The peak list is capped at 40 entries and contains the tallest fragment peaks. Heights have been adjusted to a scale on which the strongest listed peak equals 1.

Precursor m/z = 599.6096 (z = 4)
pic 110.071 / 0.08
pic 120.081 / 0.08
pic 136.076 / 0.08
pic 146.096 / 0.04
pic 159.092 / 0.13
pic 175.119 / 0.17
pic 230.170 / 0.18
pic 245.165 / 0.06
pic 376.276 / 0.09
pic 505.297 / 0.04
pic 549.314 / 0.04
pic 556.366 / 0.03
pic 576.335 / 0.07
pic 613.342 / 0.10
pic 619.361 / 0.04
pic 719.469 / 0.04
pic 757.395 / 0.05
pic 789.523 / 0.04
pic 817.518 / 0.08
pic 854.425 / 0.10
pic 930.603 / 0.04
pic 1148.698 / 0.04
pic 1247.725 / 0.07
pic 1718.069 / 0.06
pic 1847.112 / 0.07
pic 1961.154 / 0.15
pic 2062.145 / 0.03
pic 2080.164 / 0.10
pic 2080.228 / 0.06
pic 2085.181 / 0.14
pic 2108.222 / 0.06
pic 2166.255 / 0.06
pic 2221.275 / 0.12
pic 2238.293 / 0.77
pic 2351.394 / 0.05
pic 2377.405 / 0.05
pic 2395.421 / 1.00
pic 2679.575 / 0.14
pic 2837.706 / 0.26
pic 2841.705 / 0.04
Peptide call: (+229.16)-TK(+229.16)ELTSELK(+229.16)ENFIR (0.99)
Theoretical neutral mass: 2394.4091 Da
Error: +0.1 ppm
Backbone bonds with an ion: 8 of 13
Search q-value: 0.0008
Source protein: Neutrophil gelatinase-associated lipocalin (LCN2, P80188)
Species: Homo sapiens
Neutral mass: 2394.409 Da
Residues whose order the peaks leave open: T1-E3, T5-E7, L8-K9
Ions assigned:
120.081,F immonium
175.119,y1
230.170,cleaved tag
549.314,y4
789.523,a3
817.518,b3
930.603,b4
1148.698,y7
1247.725,b7
1718.069,b9
1847.112,b10
1961.154,b11
2080.228,a12
2108.222,b12
2395.421,parent

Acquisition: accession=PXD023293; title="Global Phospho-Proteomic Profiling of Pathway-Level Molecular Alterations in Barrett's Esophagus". Sample from Homo sapiens. The enzyme used for digestion was trypsin. Mass spectrometer used: Q Exactive HF-X. The software merged each recognised isotope cluster into one peak at charge 1.